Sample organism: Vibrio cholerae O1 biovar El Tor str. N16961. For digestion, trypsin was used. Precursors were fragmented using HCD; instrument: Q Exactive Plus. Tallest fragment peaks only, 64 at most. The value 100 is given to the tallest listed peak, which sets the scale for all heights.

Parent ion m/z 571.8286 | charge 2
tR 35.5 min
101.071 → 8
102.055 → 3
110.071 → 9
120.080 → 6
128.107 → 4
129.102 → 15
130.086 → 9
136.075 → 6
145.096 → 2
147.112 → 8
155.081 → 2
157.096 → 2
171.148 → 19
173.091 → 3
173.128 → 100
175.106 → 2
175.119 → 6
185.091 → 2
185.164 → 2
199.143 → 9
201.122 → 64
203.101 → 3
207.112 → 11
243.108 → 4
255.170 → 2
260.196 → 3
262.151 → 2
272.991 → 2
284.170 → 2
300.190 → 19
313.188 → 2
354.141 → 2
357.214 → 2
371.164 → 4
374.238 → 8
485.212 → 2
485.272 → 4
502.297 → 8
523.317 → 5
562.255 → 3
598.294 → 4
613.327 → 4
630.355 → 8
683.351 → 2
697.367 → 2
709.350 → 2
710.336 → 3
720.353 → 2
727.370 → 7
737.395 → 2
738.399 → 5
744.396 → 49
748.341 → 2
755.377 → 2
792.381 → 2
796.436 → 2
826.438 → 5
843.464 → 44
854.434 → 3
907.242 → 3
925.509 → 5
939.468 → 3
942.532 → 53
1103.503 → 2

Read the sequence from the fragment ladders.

Charge 2+ and m/z 571.8286 put the neutral mass of the precursor at 1141.643 Da.

Reading from the C-terminal end, the y series starts at water plus a proton (19.018):
y1 147.112: +128.094 = K
y2 260.196: +113.084 = L/I
y3 374.238: +114.042 = N
y4 502.297: +128.059 = Q
y5 630.355: +128.058 = Q
y6 744.396: +114.041 = N
y7 843.464: +99.068 = V
y8 942.532: +99.068 = V
Taking the last y ion from MH+ leaves 200.12 = a gap consistent with L/I + S, or T + V

b series from the N-terminal end, starting value H+ (1.007):
b2 201.122: +200.115 = a gap consistent with L/I + S, or T + V
b3 300.190: +99.068 = V

Sequence with mass gaps: [200.115]VVNQQNLK. Leu and Ile weigh the same, so both are written L.

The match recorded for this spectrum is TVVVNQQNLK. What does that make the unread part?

200.115: TV, 200.116 by calculation
The whole peptide comes to 1141.646 Da, against 1141.643 measured.

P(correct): 99%
Explained peaks:
m/z 147.112: y1 +K
m/z 260.196: y2 +L
m/z 374.238: y3 +N
m/z 502.297: y4 +Q
m/z 630.355: y5 +Q
m/z 744.396: y6 +N
m/z 843.464: y7 +V
m/z 942.532: y8 +V
m/z 201.122: b2 +TV
m/z 300.190: b3 +V
m/z 129.102: y1-H2O
m/z 130.086: y1-NH3
m/z 357.214: y3-NH3
m/z 485.272: y4-NH3
m/z 613.327: y5-NH3
m/z 727.370: y6-NH3
m/z 826.438: y7-NH3
m/z 925.509: y8-NH3
m/z 173.128: a2
m/z 171.148: internal VV-CO
m/z 199.143: internal VV
m/z 243.108: internal NQ
m/z 313.188: internal VVN
m/z 371.164: internal NQQ
m/z 101.071: imm Q